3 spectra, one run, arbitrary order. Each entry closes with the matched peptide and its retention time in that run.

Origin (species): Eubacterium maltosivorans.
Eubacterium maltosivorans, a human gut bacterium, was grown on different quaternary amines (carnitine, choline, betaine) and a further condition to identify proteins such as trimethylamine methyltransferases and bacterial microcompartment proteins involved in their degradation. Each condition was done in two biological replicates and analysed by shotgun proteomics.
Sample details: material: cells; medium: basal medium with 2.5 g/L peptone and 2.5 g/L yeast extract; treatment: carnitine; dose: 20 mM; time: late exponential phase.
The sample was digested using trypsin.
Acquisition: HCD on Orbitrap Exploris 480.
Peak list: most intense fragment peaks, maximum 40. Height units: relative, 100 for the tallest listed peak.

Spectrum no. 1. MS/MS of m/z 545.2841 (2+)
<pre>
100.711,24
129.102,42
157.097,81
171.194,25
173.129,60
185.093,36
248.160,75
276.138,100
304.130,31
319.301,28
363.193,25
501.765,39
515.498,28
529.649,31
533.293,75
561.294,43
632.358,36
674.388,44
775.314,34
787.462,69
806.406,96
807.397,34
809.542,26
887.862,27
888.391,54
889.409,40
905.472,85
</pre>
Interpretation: SPVC(pam)VGLDTK (fairly confident)
Fragment assignments:
y1-H2O+: 129.102
a2+: 157.097
b2+: 185.093
y2+: 248.160
y3+: 363.193
y9++: 501.765
y5+: 533.293
y6+: 632.358
y7+: 806.406
y8+: 905.472
RT: 14.6 min

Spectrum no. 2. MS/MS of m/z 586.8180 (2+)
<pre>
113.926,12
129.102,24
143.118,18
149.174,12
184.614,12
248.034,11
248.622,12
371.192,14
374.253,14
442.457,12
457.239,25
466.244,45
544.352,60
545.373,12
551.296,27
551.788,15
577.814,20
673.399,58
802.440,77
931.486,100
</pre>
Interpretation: AGIEEEGLKAR (confident)
Fragment assignments:
b4+: 371.192
y3+: 374.253
y8-H2O++: 457.239
y8++: 466.244
y5+: 544.352
y10++: 551.296
prec-H2O++: 577.814
y6+: 673.399
y7+: 802.440
y8+: 931.486
RT: 24.0 min

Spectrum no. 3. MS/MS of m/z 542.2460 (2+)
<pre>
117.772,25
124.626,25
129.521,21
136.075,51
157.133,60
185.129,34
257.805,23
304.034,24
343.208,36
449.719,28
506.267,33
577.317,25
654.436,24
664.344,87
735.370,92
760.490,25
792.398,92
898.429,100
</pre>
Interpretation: GSM(ox)GASAYPAR (confident)
Fragment assignments:
imm. Y: 136.075
y3+: 343.208
y4+: 506.267
y5+: 577.317
y6+: 664.344
y7+: 735.370
y8+: 792.398
RT: 6.0 min